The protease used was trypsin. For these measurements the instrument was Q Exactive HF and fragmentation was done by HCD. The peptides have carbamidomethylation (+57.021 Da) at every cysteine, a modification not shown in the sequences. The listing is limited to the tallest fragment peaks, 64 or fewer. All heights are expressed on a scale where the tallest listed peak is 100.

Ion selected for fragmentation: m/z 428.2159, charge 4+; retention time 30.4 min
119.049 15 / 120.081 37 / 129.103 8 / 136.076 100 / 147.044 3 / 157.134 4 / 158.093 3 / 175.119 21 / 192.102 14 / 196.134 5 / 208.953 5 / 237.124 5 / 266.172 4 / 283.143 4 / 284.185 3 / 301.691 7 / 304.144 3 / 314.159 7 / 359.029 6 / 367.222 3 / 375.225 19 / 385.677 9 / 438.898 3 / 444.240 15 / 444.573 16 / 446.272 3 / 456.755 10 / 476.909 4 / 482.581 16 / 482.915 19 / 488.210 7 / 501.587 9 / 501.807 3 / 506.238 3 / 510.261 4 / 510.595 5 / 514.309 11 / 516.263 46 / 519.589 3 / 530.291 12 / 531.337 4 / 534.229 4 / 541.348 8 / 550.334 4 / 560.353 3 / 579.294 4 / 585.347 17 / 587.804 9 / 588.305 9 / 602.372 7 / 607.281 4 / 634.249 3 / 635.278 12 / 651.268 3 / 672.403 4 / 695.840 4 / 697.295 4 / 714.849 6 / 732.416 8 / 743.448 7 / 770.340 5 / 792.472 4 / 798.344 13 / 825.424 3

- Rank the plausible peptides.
  YTDRDFYFASIRR (very high, 99%)

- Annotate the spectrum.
  * 120.081 = Imm-F
* 136.076 = Imm-Y
* 158.093 = y1-NH3
* 175.119 = y1
* 237.124 = a2
* 266.172 = y4++
* 301.691 = y5++
* 375.225 = y6++
* 444.240 = y10+++
* 444.573 = y10+++ isotope
* 456.755 = y7++
* 482.581 = y11+++
* 482.915 = y11+++ isotope
* 488.210 = internal TDRD
* 514.309 = y4-NH3
* 516.263 = y12+++
* 530.291 = y8++
* 531.337 = y4
* 534.229 = internal DRDF
* 579.294 = y9-NH3++
* 585.347 = y5-NH3
* 587.804 = y9++
* 588.305 = y9++ isotope
* 602.372 = y5
* 634.249 = b5-NH3
* 651.268 = b5
* 714.849 = y11-NH3++
* 732.416 = y6-NH3
* 798.344 = b6

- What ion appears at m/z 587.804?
  Assignment for m/z 587.804: y9++, i.e. the last 9 residues (DFYFASIRR), charge 2+.

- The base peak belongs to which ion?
  That's Imm-Y at m/z 136.076, in other words the immonium ion of tyrosine.